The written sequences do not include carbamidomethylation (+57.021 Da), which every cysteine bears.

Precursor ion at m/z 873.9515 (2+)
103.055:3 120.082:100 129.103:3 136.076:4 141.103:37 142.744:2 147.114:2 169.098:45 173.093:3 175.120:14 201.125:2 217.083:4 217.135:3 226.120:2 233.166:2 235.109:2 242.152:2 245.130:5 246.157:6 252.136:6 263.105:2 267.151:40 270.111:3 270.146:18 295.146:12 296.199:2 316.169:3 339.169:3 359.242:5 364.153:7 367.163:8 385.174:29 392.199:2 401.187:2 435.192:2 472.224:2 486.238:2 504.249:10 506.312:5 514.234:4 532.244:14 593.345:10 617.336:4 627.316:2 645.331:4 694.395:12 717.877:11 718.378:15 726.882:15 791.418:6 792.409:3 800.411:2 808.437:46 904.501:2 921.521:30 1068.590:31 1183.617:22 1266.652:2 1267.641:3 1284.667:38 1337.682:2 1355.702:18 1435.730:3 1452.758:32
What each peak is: 120.08 -> Imm-F; 808.44 -> y7; 169.10 -> int(PA); 267.15 -> a2; 1284.67 -> y11; 141.10 -> int(PA-CO); 1452.76 -> y13; 1068.59 -> y9; 921.52 -> y8; 385.17 -> int(PATD); 1183.62 -> y10; 270.15 -> int(PAT); 1355.70 -> y12; 726.88 -> y13++; 718.38 -> y13-H2O++ M+1; 532.24 -> int(PATDF); 175.12 -> y1; 694.40 -> y6; 295.15 -> b2; 717.88 -> y13-H2O++; 593.35 -> y5; 364.15 -> int(TDF); 246.16 -> y2; 252.14 -> int(PAT-H2O); 245.13 -> int(FP); 506.31 -> y4; 359.24 -> y3; 645.33 -> int(PATDFI); 217.08 -> int(TD); 217.14 -> int(FP-CO); 316.17 -> int(FPA); 1435.73 -> y13-NH3; 173.09 -> int(AT); 1267.64 -> y11-NH3; 263.11 -> int(DF); 904.50 -> y8-NH3; 800.41 -> y14++; 392.20 -> b3; 1337.68 -> y12-H2O; 235.11 -> int(SF); 1266.65 -> y11-H2O; 435.19 -> int(ATDF)
Leading candidate: FFPATDFINTSFLAR (confident)
PTMs: none | Calculated monoisotopic mass: 1745.8777 Da | Mass error: +6.1 ppm | Share of listed intensity explained: 90% | Taxon: Candida albicans | Precursor neutral mass: 1745.888 Da | Order not fixed by the main ion series: none

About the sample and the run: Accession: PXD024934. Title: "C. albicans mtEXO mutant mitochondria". Sample from Candida albicans. Sample details: material: isolated mitochondria; extract: FASP trypsin digest. Digestion was done with trypsin. Setup: LTQ Orbitrap Elite, HCD.